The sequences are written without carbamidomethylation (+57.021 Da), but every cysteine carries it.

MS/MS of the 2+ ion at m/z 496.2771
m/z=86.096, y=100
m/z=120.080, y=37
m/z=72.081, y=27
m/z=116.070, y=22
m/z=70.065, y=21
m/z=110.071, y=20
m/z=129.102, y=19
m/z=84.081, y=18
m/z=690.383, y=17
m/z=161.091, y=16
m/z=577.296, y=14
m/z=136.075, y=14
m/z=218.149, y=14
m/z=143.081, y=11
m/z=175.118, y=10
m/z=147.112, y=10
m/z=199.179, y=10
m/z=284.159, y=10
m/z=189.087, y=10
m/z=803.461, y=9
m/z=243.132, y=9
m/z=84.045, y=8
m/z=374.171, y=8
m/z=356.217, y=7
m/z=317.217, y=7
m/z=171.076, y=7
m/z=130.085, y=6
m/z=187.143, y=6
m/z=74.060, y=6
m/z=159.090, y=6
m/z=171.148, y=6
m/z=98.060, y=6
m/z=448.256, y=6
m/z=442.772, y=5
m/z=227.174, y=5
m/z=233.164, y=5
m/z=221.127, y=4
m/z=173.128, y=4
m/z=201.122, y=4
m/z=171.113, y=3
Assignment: STLLEMVAK
Confidence in the match: 99%
Chemical formula: C43H78N10O14S
Bonds covered: 7 of 8
Protein match: CUL3 (MEDL_20679, A0A8S3RAM4)
Residues: 159-167
Observed mass: 990.540 Da
Residues the ladder does not order: S1-T2
Labelled peaks: 147.11 y1, 218.15 y2, 317.22 y3, 448.26 y4, 577.30 y5, 690.38 y6, 803.46 y7, 189.09 b2, 129.10 y1-H2O, 130.09 y1-NH3, 201.12 y2-NH3, 171.08 b2-H2O, 284.16 b3-H2O, 161.09 a2, 171.11 VA internal, 199.18 LL-CO internal, 227.17 LL internal, 243.13 LE internal, 356.22 LLE internal, 374.17 LEM internal, 72.08 imm. V, 74.06 imm. T, 84.05 imm. E-H2O, 84.08 imm. K-NH3, 86.10 imm. L/I

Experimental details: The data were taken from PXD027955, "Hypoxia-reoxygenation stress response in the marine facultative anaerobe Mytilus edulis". Origin (species): Mytilus edulis. Sample conditions: material: digestive gland mitochondria; extract: phosphoprotein enrichment; treatment: hypoxia-reoxygenation (10 min anoxia, 15 min reoxygenation). Proteolysis was carried out with trypsin. Spectra were acquired on Q Exactive.